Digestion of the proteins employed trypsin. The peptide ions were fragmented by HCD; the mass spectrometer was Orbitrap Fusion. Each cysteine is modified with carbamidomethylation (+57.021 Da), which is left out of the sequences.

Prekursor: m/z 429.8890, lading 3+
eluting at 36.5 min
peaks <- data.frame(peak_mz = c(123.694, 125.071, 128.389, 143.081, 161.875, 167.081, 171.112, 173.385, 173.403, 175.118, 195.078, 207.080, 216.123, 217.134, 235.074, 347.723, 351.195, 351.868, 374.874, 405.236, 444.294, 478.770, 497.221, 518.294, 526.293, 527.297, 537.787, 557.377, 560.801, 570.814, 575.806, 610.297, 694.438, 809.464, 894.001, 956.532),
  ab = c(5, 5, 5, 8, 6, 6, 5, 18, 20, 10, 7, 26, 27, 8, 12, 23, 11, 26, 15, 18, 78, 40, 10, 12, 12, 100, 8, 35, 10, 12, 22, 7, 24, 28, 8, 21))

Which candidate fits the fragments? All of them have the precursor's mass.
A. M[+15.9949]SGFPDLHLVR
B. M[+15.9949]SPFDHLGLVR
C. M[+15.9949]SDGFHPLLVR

M[+15.9949]SPFDHLGLVR, listed as B. The matched b and y ions number 4 for A, 12 for B and 4 for C.

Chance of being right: 99%
Peaks accounted for:
m/z 171.112: LG internal
m/z 175.118: y1
m/z 207.080: a2
m/z 235.074: b2
m/z 347.723: y6^2+
m/z 351.868: y9^3+
m/z 405.236: y7^2+
m/z 444.294: y4
m/z 478.770: y8^2+
m/z 518.294: y9-H2O^2+
m/z 527.297: y9^2+
m/z 557.377: y5
m/z 570.814: y10^2+
m/z 610.297: PFDHL internal
m/z 694.438: y6
m/z 809.464: y7
m/z 956.532: y8